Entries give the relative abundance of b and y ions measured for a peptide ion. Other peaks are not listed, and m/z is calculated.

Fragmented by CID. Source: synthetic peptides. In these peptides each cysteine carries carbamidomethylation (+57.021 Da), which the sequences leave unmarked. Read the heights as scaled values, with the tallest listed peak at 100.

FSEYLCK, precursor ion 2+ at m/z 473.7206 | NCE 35
712.333   100 "y5+"
583.291   43 "y4+"
799.365   38 "y6+"
235.108   34 "b2+"
420.228   19 "y3+"
800.328   17 "b6+"
307.143   14 "y2+"
527.214   6 "b4+"
147.113   5 "y1+"
364.150   5 "b3+"
640.298   4 "b5+"

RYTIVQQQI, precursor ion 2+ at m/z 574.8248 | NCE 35
509.277   100 "b8++"
633.372   77 "b5+"
761.430   48 "b6+"
534.303   32 "b4+"
516.278   30 "y4+"
889.489   27 "b7+"
445.248   21 "b7++"
615.346   16 "y5+"
388.219   11 "y3+"
260.160   9 "y2+"
381.219   7 "b6++"
421.219   6 "b3+"
1017.548   5 "b8+"
728.430   4 "y6+"
320.172   3 "b2+"
317.190   2 "b5++"
829.478   2 "y7+"

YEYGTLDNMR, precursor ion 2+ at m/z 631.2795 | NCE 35
969.446   100 "y8+"
727.330   65 "b6+"
293.113   49 "b2+"
806.383   45 "y7+"
614.246   37 "b5+"
485.227   34 "y8++"
535.229   30 "y4+"
648.313   26 "y5+"
456.177   16 "b3+"
749.361   13 "y6+"
403.695   10 "y7++"
420.202   9 "y3+"
513.198   8 "b4+"
306.159   4 "y2+"
549.748   4 "y9++"
842.357   4 "b7+"
1087.440   4 "b9+"
375.184   3 "y6++"
1098.488   3 "y9+"
956.400   2 "b8+"
324.660   1 "y5++"

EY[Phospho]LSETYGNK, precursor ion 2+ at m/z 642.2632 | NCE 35
582.288   100 "y5+"
798.363   83 "y7+"
481.241   74 "y4+"
318.177   62 "y3+"
711.331   48 "y6+"
911.447   41 "y8+"
373.080   9 "b2+"
486.164   9 "b3+"
261.156   5 "y2+"
573.196   5 "b4+"
702.238   5 "b5+"
356.169   3 "y6++"
966.349   3 "b7+"
803.286   2 "b6+"
1023.371   2 "b8+"
1137.414   2 "b9+"
456.227   1 "y8++"

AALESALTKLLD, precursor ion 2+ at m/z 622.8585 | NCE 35
556.340   100 "b11++"
998.588   87 "b10+"
499.798   44 "b10++"
885.504   17 "b9+"
443.256   13 "b9++"
543.277   13 "b6+"
247.129   12 "y2+"
589.356   11 "y5+"
488.308   10 "y4+"
702.440   9 "y6+"
757.409   9 "b8+"
656.361   7 "b7+"
551.821   6 "y10++"
860.509   6 "y8+"
587.340   4 "y11++"
773.477   4 "y7+"
360.213   3 "y3+"
385.208   3 "b4+"
1111.672   3 "b11+"
472.240   2 "b5+"
989.551   2 "y9+"

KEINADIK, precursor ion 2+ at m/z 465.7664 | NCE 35
560.304   100 "y5+"
371.229   55 "b3+"
401.719   52 "y7++"
258.145   47 "b2+"
260.197   46 "y2+"
671.336   33 "b6+"
784.420   31 "b7+"
446.261   28 "y4+"
147.113   26 "y1+"
336.172   24 "b6++"
337.198   24 "y6++"
802.430   21 "y7+"
392.714   18 "b7++"
278.658   13 "b5++"
243.140   12 "b4++"
375.224   11 "y3+"
673.388   10 "y6+"
223.634   7 "y4++"
280.656   5 "y5++"
556.309   4 "b5+"